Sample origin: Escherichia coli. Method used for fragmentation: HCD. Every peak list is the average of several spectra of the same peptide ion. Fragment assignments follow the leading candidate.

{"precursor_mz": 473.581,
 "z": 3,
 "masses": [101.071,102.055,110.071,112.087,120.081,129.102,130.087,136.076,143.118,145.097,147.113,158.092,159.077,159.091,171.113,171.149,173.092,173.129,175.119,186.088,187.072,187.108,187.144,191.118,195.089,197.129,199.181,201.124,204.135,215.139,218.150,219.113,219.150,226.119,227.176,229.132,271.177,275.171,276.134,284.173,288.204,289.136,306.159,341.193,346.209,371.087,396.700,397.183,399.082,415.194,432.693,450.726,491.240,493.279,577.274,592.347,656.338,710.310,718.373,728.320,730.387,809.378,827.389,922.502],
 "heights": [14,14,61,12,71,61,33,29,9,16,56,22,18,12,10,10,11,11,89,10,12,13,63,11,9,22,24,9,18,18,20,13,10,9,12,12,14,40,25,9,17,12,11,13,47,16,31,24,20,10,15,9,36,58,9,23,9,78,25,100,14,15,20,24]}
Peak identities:
y1 +K: 147.113
y2 +A: 218.150
y3 +G: 275.171
y4 +A: 346.209
y5 +F: 493.279
y6 +V: 592.347
b3 +EER: 415.194
b6 +PTD: 728.320
b7 +V: 827.389
y1-18: 129.102
y1-17: 130.087
y2-17: 201.124
b3-18: 397.183
b6-18: 710.310
b7-18: 809.378
a1: 102.055
int FAG: 276.134
imm R-17: 112.087
imm F: 120.081
Peptide: EERPTDVVFAGAK (confidence 0.99)
Mods: none
Molecular formula: C62H99N17O21
Calculated monoisotopic mass: 1417.7201 Da
Explained intensity: 46%
Backbone bonds with an ion: 8 of 12
Protein: Glutathione S-transferase YfcF (yfcF, P77544)
Position in protein: 118-130